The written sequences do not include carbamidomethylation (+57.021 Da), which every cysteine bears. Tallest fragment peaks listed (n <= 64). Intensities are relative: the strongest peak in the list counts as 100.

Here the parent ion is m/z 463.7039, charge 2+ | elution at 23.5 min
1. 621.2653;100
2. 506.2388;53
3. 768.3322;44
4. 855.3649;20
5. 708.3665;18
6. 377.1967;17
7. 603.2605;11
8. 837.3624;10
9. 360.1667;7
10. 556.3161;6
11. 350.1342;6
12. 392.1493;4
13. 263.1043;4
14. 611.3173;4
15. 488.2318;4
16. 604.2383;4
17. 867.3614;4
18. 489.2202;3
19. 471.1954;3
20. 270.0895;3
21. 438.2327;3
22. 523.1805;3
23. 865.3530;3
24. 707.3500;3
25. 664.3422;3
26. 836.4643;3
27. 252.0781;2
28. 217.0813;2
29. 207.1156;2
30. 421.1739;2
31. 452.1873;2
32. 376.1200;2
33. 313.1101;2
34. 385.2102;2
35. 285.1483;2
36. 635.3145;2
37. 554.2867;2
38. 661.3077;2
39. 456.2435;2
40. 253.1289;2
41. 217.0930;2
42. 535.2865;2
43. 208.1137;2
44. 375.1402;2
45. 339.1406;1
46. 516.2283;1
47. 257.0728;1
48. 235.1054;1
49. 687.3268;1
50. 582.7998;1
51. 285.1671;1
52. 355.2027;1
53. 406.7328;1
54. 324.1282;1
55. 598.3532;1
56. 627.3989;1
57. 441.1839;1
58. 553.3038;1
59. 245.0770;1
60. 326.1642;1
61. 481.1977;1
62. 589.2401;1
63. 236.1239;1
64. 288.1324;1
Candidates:
#1 ASFDEMAR (almost certain, 99%)
Modified residues: none | Calculated mass: 925.3964 Da | Intensity explained: 73% | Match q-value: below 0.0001 | Protein: Sec-independent protein translocase protein TatB (tatB, B8GX56) | Location: 49-56 | Species: Caulobacter vibrioides | Neutral mass: 925.393 Da | Residues the ladder does not order: M6-R8
Interpreted peaks: 621.2653 = y5, 506.2388 = y4, 768.3322 = y6, 855.3649 = y7, 377.1967 = y3, 603.2605 = y5-H2O, 837.3624 = y7-H2O, 360.1667 = y3-NH3, 350.1342 = int(SFD), 263.1043 = int(FD), 488.2318 = y4-H2O, 604.2383 = y5-NH3, 217.0813 = int(DE-CO), 421.1739 = b4, 376.1200 = int(DEM), 235.1054 = int(SF), 245.0770 = int(DE), 288.1324 = b3-H2O

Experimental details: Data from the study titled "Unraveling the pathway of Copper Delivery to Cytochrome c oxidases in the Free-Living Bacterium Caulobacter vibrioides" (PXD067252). Sample from Caulobacter vibrioides NA1000. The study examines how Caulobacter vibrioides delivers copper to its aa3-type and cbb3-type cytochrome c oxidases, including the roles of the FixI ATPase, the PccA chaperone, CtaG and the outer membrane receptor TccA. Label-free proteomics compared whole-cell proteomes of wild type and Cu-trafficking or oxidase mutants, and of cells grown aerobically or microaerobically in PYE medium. Cleavage enzyme: trypsin. Instrument used: timsTOF Pro.